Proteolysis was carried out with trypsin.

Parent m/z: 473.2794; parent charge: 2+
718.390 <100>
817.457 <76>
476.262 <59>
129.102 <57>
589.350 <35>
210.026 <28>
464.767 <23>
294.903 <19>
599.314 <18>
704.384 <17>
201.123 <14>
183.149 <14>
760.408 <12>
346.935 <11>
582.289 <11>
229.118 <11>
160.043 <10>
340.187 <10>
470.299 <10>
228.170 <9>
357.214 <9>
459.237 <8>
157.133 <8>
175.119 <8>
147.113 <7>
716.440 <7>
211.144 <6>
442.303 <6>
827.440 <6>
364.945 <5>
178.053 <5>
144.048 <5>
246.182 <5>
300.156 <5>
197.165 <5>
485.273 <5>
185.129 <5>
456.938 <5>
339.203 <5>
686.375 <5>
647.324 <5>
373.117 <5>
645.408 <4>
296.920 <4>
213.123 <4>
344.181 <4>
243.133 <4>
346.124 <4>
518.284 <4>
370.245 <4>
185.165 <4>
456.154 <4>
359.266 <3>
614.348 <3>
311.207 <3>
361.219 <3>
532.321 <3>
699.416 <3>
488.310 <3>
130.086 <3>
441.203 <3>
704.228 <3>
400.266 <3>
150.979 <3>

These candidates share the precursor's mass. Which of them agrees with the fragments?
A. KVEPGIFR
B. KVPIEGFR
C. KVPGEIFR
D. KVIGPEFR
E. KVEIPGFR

KVEIPGFR, labeled E. The number of matched b and y ions is 6 for A, 4 for B, 4 for C, 4 for D and 8 for E.

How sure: 99%
Peaks accounted for:
* 175.119 = y1 +R
* 476.262 = y4 +PGF
* 589.350 = y5 +I
* 718.390 = y6 +E
* 817.457 = y7 +V
* 228.170 = b2 +KV
* 357.214 = b3 +E
* 470.299 = b4 +I
* 459.237 = y4-NH3
* 211.144 = b2-NH3
* 339.203 = b3-H2O
* 340.187 = b3-NH3
* 442.303 = a4
* 464.767 = p-NH3^2
* 201.123 = int(VE-CO)
* 229.118 = int(VE)
* 243.133 = int(EI)